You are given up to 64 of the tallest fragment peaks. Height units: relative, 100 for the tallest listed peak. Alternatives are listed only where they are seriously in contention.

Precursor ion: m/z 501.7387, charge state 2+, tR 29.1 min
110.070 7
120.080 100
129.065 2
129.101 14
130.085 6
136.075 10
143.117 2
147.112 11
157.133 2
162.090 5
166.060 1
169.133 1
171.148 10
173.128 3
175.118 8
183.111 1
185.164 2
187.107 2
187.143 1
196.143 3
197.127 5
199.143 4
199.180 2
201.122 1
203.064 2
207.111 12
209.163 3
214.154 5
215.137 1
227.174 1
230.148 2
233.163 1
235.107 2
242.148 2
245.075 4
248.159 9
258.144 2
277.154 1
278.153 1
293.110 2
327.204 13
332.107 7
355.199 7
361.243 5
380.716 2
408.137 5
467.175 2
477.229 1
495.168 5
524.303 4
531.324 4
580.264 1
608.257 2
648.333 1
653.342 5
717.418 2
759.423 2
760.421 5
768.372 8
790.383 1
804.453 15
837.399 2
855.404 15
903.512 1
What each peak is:
120.080 → immonium F
129.101 → y(1)-H2O
130.085 → y(1)-NH3
136.075 → immonium Y
147.112 → y(1)
187.143 → int(LT-CO)
197.127 → int(LT-H2O)
203.064 → int(SD)
207.111 → a(2)
215.137 → int(LT)
230.148 → y(2)-H2O
235.107 → b(2)
245.075 → int(DE)
248.159 → y(2)
277.154 → int(YL)
293.110 → int(EY)
332.107 → int(SDE)
361.243 → y(3)
408.137 → int(DEY)
495.168 → int(SDEY)
524.303 → y(4)
653.342 → y(5)
768.372 → y(6)
837.399 → y(7)-H2O
855.404 → y(7)
Candidate: FSDEYLTK (0.99)
Formula: C46H67N9O16; Theoretical neutral mass: 1001.4706 Da; Mass error: -7.7 ppm; Share of listed intensity explained: 65%; Bond coverage: 7 of 7; Protein's organism: Homo sapiens; Order not shown by the fragments: none

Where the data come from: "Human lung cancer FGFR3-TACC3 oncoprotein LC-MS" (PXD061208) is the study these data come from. The material is from Homo sapiens. Conditions of this sample: strain: A549; material: cell lysate immunoprecipitate; extract: anti-FLAG immunoprecipitation. The digesting enzyme was trypsin. The measurements used Orbitrap Exploris 480 as the mass spectrometer and HCD for fragmentation.